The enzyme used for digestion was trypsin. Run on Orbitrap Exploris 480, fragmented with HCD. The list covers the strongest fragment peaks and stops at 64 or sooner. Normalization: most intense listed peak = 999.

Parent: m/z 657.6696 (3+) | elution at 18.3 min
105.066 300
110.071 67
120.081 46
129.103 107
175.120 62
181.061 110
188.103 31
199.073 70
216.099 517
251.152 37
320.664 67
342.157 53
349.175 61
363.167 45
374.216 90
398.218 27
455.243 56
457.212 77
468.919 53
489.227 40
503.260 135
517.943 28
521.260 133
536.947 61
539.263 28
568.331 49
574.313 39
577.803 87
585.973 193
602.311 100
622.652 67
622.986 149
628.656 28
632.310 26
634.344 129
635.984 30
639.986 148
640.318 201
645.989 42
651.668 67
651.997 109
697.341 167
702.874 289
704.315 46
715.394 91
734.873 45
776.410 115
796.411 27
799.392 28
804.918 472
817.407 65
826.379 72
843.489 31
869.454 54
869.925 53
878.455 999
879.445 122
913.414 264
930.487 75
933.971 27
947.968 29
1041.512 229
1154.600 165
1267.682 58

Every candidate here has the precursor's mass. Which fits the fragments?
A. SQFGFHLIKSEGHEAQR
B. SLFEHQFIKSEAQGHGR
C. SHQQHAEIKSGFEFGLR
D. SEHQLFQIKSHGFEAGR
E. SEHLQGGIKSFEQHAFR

A - SQFGFHLIKSEGHEAQR. Looking at matched b and y ions, we get 27 for A, 1 for B, 1 for C, 1 for D and 1 for E.

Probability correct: 0.99
Ions assigned: 110.07 (imm. H), 120.08 (imm. F), 175.12 (y1), 188.10 (a2), 199.07 (b2-NH3), 216.10 (b2), 251.15 (int HL), 320.66 (y5++), 342.16 (int GFH), 349.18 (y6++), 363.17 (b3), 374.22 (y3), 398.22 (int FHL), 455.24 (int GFHL), 457.21 (y8++), 489.23 (int FGFH), 503.26 (y4), 521.26 (y9++), 536.95 (y14+++), 577.80 (y10++), 585.97 (y15+++), 628.66 (y16+++), 634.34 (y11++), 640.32 (y5), 651.67 (precursor-H2O+++), 652.00 (precursor-NH3+++), 697.34 (y6), 702.87 (y12++), 704.32 (b6), 734.87 (b13++), 776.41 (y13++), 796.41 (y14-NH3++), 799.39 (b14++), 804.92 (y14++), 817.41 (b7), 826.38 (y7), 869.45 (y15-H2O++), 878.46 (y15++), 913.41 (y8), 930.49 (b8), 933.97 (y16-NH3++), 1041.51 (y9), 1154.60 (y10), 1267.68 (y11)